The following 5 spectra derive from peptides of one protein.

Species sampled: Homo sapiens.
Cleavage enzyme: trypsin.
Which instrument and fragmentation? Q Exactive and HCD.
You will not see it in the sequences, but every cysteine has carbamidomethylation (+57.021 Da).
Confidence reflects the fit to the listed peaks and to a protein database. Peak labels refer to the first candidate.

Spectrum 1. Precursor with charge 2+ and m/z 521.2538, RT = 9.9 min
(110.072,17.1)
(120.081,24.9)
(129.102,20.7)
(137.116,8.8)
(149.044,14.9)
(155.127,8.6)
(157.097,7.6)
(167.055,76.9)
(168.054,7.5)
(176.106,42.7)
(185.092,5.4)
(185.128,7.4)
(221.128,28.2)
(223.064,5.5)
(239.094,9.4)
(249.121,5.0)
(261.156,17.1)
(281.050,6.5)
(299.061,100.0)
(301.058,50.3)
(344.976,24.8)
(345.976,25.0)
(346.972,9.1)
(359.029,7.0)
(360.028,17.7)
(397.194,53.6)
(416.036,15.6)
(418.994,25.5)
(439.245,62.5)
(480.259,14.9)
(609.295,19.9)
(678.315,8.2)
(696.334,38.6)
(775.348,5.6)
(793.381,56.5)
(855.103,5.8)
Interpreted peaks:
  185.128 y1
  480.259 y4
  609.295 y5
  696.334 y6
  793.381 y7
  397.194 y7++
  249.121 b2
  678.315 y6-H2O
  221.128 a2
  110.072 imm. H
  120.081 imm. F
Rank 1: FTPSEAHSR(+10), probability 99%

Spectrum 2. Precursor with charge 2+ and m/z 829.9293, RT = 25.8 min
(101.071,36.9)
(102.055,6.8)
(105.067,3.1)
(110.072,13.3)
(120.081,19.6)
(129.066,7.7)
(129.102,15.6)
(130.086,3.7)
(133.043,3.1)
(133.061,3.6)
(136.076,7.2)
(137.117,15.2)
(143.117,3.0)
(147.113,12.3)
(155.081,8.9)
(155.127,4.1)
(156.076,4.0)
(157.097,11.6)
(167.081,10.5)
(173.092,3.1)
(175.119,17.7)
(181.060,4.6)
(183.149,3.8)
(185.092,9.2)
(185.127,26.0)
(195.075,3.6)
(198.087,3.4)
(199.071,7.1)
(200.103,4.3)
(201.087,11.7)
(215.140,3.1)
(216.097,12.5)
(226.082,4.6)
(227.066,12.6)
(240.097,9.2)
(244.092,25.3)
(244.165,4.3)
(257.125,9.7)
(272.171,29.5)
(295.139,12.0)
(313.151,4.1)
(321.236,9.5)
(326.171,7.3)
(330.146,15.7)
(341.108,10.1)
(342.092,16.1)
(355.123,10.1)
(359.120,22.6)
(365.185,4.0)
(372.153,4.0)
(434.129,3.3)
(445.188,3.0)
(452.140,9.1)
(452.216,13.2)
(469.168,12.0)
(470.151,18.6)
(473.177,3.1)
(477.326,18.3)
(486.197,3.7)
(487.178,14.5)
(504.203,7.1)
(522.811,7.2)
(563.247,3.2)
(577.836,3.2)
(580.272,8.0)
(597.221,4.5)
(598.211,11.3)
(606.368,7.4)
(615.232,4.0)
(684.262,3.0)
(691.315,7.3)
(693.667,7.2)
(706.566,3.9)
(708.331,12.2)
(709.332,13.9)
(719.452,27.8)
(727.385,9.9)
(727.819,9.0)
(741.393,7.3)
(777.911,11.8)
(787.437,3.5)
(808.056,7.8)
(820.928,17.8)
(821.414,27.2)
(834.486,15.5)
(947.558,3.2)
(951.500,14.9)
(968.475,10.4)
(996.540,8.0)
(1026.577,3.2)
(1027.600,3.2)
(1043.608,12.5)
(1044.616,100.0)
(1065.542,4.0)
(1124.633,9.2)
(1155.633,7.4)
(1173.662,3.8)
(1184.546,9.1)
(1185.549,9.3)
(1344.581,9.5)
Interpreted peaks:
  185.127 y1
  321.236 y2
  477.326 y4
  606.368 y5
  719.452 y6
  834.486 y7
  947.558 y8
  1044.616 y9
  522.811 y9++
  244.092 b2
  359.120 b3
  487.178 b4
  615.232 b5
  577.836 y10-H2O++
  226.082 b2-H2O
  227.066 b2-NH3
  341.108 b3-H2O
  342.092 b3-NH3
  469.168 b4-H2O
  470.151 b4-NH3
  597.221 b5-H2O
  598.211 b5-NH3
  101.071 a1
  216.097 a2
  820.928 prec-H2O++
  821.414 prec-NH3++
  129.102 internal GV-CO
  157.097 internal GV
  257.125 internal QQ
  326.171 internal PLD
  372.153 internal DQQ
  102.055 imm. E
Rank 1: QDDQQPLDLEGVK(+8)R(+10), probability 99%

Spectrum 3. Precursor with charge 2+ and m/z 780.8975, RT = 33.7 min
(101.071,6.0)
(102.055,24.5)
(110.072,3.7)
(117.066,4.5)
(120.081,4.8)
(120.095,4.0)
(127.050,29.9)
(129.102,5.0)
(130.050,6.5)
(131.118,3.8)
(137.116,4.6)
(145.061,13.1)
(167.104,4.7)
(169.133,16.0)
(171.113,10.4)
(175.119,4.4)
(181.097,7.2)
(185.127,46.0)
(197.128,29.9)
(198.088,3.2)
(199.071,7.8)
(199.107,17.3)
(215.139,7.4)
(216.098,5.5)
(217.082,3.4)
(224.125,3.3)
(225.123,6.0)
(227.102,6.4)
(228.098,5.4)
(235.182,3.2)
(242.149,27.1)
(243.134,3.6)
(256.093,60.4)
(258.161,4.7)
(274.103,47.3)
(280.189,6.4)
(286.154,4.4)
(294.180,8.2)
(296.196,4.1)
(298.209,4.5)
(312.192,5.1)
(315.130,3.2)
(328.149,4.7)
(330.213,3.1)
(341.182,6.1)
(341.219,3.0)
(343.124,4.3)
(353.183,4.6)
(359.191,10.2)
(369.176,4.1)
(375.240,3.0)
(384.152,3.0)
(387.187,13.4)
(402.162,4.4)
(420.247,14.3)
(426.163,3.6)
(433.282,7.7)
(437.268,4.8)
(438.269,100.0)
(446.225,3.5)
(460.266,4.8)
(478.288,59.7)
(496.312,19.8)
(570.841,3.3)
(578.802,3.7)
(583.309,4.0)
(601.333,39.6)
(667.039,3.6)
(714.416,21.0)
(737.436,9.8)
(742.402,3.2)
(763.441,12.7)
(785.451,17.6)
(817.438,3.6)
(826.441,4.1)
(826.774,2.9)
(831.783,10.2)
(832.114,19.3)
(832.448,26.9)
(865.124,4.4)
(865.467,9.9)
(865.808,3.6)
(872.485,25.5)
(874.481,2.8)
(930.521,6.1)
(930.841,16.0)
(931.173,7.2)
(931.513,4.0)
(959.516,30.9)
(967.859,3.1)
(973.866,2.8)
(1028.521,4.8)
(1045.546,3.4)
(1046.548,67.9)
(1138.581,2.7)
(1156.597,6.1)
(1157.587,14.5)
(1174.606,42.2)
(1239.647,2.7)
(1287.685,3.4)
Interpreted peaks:
  185.127 y1
  242.149 y2
  341.219 y3
  438.269 y4
  601.333 y5
  714.416 y6
  785.451 y7
  872.485 y8
  959.516 y9
  1046.548 y10
  1174.606 y11
  1287.685 y12
  145.061 b2
  274.103 b3
  387.187 b4
  225.123 y2-NH3
  1156.597 y11-H2O
  1157.587 y11-NH3
  578.802 y11-H2O++
  127.050 b2-H2O
  256.093 b3-H2O
  369.176 b4-H2O
  117.066 a2
  359.191 a4
  169.133 internal PV-CO
  197.128 internal PV
  198.088 internal QS-H2O
  199.071 internal SE-H2O
  215.139 internal EI-CO
  216.098 internal QS
  217.082 internal SE
  243.134 internal EI
  101.071 imm. Q
  102.055 imm. E
Rank 1: GSEIQSSSALYPVGR(+10), probability 99%

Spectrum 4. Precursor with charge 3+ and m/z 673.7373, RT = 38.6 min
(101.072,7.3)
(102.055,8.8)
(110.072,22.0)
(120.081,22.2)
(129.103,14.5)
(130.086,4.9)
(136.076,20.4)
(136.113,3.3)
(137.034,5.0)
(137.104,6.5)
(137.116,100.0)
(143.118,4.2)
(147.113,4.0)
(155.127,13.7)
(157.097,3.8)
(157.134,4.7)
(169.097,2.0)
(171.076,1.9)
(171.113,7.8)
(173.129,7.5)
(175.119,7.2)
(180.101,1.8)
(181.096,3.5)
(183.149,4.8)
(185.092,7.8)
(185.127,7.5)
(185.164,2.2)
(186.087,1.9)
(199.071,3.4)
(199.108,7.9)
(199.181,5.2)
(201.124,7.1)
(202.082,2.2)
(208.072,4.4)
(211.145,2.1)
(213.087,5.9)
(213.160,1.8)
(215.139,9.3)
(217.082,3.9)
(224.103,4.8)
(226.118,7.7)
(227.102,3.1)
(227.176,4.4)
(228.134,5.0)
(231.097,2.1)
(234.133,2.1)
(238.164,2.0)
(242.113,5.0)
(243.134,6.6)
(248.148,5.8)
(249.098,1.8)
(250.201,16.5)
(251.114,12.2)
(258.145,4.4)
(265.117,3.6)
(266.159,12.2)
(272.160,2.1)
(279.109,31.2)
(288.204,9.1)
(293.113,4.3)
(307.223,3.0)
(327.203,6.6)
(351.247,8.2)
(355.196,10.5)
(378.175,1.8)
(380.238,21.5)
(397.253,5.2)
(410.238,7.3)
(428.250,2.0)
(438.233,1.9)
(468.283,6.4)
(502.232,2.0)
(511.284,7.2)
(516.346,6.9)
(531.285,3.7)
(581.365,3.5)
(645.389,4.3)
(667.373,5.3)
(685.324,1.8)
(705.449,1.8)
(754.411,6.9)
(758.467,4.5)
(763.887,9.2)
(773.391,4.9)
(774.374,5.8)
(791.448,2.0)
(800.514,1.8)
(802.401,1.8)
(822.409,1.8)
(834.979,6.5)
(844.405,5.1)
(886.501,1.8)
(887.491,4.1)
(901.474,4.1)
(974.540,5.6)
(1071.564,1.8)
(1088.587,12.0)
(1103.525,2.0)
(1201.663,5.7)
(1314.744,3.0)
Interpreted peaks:
  155.127 y1
  380.238 y3
  516.346 y4
  645.389 y5
  758.467 y6
  974.540 y8
  1088.587 y9
  1201.663 y10
  1314.744 y11
  834.979 y15++
  250.201 b2
  351.247 b3
  705.449 b7
  137.116 y1-H2O
  266.159 y2-NH3
  1071.564 y9-NH3
  800.514 b8-H2O
  101.072 imm. Q
  102.055 imm. E
Rank 1: IK(+8)TPSGLLINSELEK(+8)PQK(+8), probability 99%

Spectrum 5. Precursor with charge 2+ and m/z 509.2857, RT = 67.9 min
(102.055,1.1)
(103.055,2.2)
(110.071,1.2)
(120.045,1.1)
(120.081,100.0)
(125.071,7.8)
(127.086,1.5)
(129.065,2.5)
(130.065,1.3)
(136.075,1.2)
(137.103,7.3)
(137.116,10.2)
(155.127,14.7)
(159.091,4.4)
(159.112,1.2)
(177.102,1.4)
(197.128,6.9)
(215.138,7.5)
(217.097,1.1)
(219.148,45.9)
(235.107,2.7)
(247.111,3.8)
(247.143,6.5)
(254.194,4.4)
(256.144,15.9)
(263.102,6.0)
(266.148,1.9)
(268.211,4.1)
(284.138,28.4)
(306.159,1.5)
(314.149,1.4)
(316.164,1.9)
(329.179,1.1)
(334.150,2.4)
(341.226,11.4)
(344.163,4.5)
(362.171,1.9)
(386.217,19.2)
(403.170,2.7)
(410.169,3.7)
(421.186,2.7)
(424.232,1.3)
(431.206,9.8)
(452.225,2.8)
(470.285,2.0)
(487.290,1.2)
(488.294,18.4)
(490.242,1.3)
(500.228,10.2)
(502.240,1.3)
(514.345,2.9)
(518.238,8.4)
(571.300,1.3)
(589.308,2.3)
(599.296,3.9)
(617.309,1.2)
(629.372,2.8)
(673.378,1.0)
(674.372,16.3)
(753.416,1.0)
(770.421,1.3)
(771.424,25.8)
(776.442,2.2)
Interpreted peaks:
  155.127 y1
  254.194 y2
  341.226 y3
  488.294 y4
  674.372 y5
  771.424 y6
  386.217 y6++
  247.143 b2
  137.116 y1-H2O
  470.285 y4-H2O
  329.179 y5-NH3++
  753.416 y6-H2O
  219.148 a2
  217.097 internal FS-H2O
  235.107 internal FS
  256.144 internal PW-CO
  284.138 internal PW
  421.186 internal WFS
  431.206 internal FPW
  518.238 internal PWFS
  617.309 internal PWFSV
  120.081 imm. F
  159.091 imm. W
Rank 1: VFPWFSVK(+8), probability 99%

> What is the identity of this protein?
Histone-lysine N-methyltransferase 2A (KMT2A, Q03164).